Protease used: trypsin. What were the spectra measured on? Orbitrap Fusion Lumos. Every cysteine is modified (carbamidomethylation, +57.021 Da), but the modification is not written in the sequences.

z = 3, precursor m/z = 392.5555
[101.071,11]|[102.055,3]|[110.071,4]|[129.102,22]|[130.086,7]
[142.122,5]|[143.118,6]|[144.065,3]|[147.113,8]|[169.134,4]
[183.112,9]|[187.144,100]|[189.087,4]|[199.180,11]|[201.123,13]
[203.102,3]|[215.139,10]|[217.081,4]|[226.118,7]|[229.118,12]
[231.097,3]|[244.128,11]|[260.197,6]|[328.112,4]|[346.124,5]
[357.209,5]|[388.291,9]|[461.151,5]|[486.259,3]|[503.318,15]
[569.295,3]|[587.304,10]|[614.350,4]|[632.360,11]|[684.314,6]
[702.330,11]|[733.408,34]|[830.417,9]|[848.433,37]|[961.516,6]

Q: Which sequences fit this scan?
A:
  TLLDTEDKLK [very strong]

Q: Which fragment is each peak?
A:
147.113 y1
260.197 y2
388.291 y3
503.318 y4
632.360 y5
733.408 y6
848.433 y7
961.516 y8
215.139 b2
129.102 y1-H2O
130.086 y1-NH3
614.350 y5-H2O
830.417 y7-H2O
187.144 a2
189.087 internal DT-CO
201.123 internal LD-CO
203.102 internal TE-CO
217.081 internal DT
229.118 internal LD
231.097 internal TE
244.128 internal DK
328.112 internal DTE-H2O
346.124 internal DTE
461.151 internal DTED
486.259 internal EDKL
102.055 immonium E

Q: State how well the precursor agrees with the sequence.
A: +0.1 ppm, based on a calculated m/z of 392.5554.